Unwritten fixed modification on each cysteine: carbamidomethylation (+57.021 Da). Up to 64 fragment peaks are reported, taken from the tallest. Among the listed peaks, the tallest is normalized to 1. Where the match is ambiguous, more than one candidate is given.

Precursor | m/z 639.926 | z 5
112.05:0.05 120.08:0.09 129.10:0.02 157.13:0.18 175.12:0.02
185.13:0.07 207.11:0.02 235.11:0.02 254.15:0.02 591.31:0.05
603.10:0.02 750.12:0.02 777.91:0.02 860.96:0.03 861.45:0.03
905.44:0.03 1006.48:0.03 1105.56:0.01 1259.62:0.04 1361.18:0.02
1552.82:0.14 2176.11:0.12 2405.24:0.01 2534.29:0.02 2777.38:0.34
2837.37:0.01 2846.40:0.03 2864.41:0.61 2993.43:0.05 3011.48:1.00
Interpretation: ALFSGGEETKPTEQPAPKAEAKPERQQDR
Confidence: strong
Not ruled out: none
Intensity explained: 87%
Backbone bonds with an ion: 9 of 28
Taxon: Escherichia coli
Fragment ions: 120.08 immonium F; 157.13 a2; 175.12 y1; 185.13 b2; 207.11 int FS-CO; 235.11 int FS; 603.10 y27^5; 860.96 y15++; 1552.82 y13; 2176.11 y19; 2405.24 y21; 2534.29 y22; 2777.38 y25; 2846.40 y26-H2O; 2864.41 y26; 3011.48 y27

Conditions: Sample from Escherichia coli. Conditions of this sample: strain: chi1488 (minicell-producing); material: minicells (cell poles); extract: anti-GFP pull-down of MS2-GFP-bound RNA, on-bead tryptic digest. Proteolytic enzyme: trypsin. The instrument in this experiment was Q Exactive Plus. Fragments with a clear isotope pattern were recalculated as singly charged ions.